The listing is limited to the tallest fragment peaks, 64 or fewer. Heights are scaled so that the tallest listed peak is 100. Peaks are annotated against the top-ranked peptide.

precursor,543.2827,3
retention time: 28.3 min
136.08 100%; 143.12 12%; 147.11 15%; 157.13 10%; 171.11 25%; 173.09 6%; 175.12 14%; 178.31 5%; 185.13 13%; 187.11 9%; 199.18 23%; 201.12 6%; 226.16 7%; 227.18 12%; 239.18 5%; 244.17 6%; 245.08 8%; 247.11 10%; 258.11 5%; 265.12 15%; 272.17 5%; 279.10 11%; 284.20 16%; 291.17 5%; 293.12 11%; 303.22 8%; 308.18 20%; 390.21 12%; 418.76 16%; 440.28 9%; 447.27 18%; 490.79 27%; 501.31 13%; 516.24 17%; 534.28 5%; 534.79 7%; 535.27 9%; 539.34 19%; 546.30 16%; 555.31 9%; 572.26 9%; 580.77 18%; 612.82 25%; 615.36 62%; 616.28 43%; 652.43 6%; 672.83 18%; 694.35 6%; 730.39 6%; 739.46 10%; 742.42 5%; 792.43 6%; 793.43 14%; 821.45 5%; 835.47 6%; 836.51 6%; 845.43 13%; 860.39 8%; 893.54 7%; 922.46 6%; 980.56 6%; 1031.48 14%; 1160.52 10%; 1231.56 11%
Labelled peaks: 1031.48 = y8 | 516.24 = y8(2+) | 1160.52 = y9 | 580.77 = y9(2+) | 1231.56 = y10 | 616.28 = y10(2+) | 672.83 = y11(2+) | 171.11 = b2 | 284.20 = b3 | 143.12 = a2 | 136.08 = immonium Y
Best hit: VAILAEKYAVDYSW (25%)
Observed mass: 1626.826 Da

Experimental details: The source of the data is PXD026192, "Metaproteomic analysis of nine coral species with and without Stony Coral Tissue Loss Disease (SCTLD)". Metaproteomic survey of the coral holobiont in nine reef-building coral species sampled as apparently healthy colonies or colonies with Stony Coral Tissue Loss Disease (SCTLD), to find molecular traits of disease progression shared across species. The runs here cover six species. Proteins were proteolysed with trypsin. Mass spectrometer: Orbitrap Fusion Lumos.